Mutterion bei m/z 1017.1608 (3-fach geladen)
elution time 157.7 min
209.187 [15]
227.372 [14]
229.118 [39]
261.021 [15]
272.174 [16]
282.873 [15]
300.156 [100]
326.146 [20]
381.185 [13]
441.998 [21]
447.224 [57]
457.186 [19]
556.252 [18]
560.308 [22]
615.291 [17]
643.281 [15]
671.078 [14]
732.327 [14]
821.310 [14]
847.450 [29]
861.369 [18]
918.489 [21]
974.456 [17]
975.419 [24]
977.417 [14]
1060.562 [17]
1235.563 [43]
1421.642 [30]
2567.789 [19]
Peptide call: DLAFIQDPDGYWIEILSPNNMVSLMAP - weak, 60%
Explained peaks:
229.118  b2
300.156  b3
326.146  internal PNN
447.224  b4
457.186  internal PNNM
556.252  internal PNNMV
560.308  b5
1235.563  b11
1421.642  b12

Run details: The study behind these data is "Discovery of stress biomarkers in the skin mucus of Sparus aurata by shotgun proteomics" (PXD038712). The specimen is from Sparus aurata. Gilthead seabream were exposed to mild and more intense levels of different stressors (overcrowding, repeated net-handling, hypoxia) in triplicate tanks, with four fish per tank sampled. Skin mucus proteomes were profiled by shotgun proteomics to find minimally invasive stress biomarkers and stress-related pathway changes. Conditions of this sample: material: skin mucus; treatment: hypoxia. The protease here was trypsin. Instrument | Q Exactive.